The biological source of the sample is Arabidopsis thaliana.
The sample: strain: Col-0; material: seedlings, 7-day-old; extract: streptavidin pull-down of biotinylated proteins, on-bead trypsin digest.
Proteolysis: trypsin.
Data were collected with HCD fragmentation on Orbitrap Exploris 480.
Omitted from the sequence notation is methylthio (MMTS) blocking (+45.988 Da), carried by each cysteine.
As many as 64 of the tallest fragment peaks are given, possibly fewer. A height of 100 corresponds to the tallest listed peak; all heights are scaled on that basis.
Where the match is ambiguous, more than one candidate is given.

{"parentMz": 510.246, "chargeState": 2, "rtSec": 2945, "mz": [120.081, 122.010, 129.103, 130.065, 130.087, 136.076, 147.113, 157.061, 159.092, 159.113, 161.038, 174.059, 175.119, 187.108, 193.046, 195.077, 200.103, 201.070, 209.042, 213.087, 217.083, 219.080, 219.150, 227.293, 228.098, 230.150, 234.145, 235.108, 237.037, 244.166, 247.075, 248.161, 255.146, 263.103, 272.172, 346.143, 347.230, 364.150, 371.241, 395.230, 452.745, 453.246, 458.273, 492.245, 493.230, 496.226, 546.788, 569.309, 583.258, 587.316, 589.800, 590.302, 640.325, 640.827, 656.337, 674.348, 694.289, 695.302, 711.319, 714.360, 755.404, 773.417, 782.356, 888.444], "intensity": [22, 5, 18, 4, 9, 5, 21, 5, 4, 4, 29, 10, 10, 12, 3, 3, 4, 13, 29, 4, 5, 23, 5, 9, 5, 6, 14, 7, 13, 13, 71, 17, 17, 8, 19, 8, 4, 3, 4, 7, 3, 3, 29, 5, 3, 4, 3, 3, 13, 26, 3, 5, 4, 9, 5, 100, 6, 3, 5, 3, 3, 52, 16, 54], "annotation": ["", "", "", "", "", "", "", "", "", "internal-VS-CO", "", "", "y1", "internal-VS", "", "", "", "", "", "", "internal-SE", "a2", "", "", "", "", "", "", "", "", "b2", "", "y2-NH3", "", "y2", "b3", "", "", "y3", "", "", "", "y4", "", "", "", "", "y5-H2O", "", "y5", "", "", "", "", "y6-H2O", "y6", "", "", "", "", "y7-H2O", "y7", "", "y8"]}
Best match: MDVSESVPR
Chance of being right: 0.99
Modified residues: none
Bonds covered: 8 of 8
Observed mass: 1018.477 Da
Order taken from the database: none